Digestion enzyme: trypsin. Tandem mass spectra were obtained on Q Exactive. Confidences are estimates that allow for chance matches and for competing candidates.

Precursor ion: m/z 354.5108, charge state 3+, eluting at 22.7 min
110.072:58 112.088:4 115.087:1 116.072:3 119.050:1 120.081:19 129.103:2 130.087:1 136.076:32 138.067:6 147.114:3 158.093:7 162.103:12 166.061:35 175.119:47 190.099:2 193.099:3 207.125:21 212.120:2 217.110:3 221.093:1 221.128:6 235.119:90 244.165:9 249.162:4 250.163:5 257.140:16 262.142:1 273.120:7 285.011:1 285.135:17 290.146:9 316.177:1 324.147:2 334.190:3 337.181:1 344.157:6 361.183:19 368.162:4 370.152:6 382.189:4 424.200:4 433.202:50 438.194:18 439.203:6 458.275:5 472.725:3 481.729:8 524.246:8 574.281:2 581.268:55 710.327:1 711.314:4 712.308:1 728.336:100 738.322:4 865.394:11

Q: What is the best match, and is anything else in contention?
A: VPHFGYADR (near certain, 99%)

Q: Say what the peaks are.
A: 728.34 [y6+], 235.12 [internal PH], 110.07 [Imm-H], 581.27 [y5+], 433.20 [y7++], 175.12 [y1+], 136.08 [Imm-Y], 207.13 [internal PH-CO], 361.18 [y3+], 120.08 [Imm-F], 285.14 [internal HF], 257.14 [internal HF-CO], 865.39 [y7+], 290.15 [y2+], 524.25 [y4+], 481.73 [y8++], 158.09 [y1-NH3+], 273.12 [y2-NH3+], 344.16 [y3-NH3+], 382.19 [internal PHF], 368.16 [internal FGY], 112.09 [Imm-R-NH3], 424.20 [y7-H2O++], 711.31 [y6-NH3+], 334.19 [b3+], 472.73 [y8-H2O++], 193.10 [internal GY-CO], 221.09 [internal GY], 710.33 [y6-H2O+], 316.18 [b3-H2O+]

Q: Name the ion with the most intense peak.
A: The peak at m/z 728.336 is the ion y6+, which here means the last 6 residues (FGYADR), charge 1+.

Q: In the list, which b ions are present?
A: b3.

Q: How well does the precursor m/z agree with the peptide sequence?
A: The deviation from the calculated m/z of 354.5103 is +1.5 ppm.